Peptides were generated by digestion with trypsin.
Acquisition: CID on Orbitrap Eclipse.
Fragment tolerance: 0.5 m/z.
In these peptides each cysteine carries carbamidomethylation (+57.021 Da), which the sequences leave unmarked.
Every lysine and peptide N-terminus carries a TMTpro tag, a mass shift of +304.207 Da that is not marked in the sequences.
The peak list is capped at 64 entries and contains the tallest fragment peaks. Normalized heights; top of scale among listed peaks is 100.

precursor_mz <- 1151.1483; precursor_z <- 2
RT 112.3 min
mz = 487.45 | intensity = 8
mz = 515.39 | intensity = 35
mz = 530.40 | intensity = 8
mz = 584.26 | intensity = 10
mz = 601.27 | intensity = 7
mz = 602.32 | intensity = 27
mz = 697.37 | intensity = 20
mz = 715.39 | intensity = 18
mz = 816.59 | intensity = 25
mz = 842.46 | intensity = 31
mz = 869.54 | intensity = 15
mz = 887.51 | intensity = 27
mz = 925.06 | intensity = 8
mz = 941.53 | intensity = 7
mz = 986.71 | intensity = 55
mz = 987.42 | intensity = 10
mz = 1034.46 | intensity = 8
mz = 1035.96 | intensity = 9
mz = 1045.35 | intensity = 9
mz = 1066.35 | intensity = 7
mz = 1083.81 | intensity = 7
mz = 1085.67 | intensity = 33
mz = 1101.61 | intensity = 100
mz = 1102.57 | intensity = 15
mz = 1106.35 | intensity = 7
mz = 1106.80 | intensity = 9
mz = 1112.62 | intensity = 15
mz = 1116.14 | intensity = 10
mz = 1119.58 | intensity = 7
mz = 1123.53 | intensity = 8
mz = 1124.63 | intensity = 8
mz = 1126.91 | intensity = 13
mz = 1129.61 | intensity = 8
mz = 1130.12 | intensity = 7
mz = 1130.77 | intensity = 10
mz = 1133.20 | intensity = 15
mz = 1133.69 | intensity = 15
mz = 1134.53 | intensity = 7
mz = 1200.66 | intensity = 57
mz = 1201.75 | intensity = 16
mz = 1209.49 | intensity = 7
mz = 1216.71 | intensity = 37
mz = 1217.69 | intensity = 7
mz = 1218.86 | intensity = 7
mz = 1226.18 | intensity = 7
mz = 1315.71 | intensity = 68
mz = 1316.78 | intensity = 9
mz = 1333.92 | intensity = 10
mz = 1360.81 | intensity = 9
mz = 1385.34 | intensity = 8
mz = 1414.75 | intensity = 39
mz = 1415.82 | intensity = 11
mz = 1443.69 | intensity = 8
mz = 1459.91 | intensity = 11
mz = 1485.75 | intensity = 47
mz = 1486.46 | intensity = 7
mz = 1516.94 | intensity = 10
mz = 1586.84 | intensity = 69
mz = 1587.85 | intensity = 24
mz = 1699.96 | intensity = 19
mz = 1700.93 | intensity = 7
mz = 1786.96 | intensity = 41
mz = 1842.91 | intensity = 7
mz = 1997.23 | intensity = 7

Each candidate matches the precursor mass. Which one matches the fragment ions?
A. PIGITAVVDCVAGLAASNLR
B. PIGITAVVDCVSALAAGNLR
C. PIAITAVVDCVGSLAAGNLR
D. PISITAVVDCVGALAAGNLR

Selected: D, PISITAVVDCVGALAAGNLR. Matches among the b and y ions: 2 for A, 8 for B, 9 for C and 24 for D.

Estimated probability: 99%
Interpreted peaks: [(487.45, "a2"), (515.39, "b2"), (530.40, "y5"), (584.26, "y6-NH3 or b3-H2O"), (601.27, "y6"), (602.32, "b3"), (697.37, "y7-NH3 or b4-H2O"), (715.39, "b4"), (816.59, "b5"), (842.46, "y9"), (869.54, "b6-H2O"), (887.51, "b6"), (941.53, "y10"), (986.71, "b7"), (1085.67, "b8"), (1101.61, "y11"), (1102.57, "y11+i"), (1200.66, "b9"), (1201.75, "b9+i"), (1216.71, "y12"), (1217.69, "y12+i"), (1315.71, "y13"), (1316.78, "y13+i"), (1360.81, "b10"), (1414.75, "y14"), (1415.82, "y14+i"), (1459.91, "b11"), (1485.75, "y15"), (1516.94, "b12"), (1586.84, "y16"), (1699.96, "y17"), (1700.93, "b14"), (1786.96, "y18"), (1842.91, "b16")]